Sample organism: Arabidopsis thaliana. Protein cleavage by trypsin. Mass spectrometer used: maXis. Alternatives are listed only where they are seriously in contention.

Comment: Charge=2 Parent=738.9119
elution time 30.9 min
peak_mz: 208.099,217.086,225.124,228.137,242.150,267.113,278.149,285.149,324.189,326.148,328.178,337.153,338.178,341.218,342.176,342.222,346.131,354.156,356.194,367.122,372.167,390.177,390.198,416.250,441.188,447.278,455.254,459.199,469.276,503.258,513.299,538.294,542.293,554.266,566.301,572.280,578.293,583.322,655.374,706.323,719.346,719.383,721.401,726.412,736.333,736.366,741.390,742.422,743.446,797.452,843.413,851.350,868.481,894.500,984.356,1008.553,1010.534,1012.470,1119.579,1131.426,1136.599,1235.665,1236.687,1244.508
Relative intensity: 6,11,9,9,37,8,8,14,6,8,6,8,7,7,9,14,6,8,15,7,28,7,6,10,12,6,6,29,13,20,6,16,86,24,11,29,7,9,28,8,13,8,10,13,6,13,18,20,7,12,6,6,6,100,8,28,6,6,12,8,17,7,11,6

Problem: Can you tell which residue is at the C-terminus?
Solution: Lysine (K)

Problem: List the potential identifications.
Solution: {"LQVQNPAALPSNPK": "99%"}

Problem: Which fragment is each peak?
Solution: b2-NH3 = 225.124; b2 = 242.150; b3-NH3 = 324.189; b3 = 341.218; internal VQN = 342.176; internal QVQ = 356.194; b4 = 469.276; y5 = 542.293; b5-NH3 = 566.301; b5 = 583.322; y6 = 655.374; y7 = 726.412; y8 = 797.452; y9 = 894.500; y10 = 1008.553; y11-NH3 = 1119.579; y11 = 1136.599; y12 = 1235.665

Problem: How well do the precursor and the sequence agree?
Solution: Referenced to the computed m/z of 738.9121, the error is -0.3 ppm.

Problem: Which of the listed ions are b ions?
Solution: b2, b3, b4 and b5.

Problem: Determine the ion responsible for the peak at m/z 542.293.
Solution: The signal at m/z 542.293 corresponds to y5, namely the last 5 residues (PSNPK), charge 1+.

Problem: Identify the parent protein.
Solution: Translation factor GUF1 homolog, mitochondrial (At5g39900, Q9FLE4), residues 447 to 460; number of other genes with the same peptide: 2.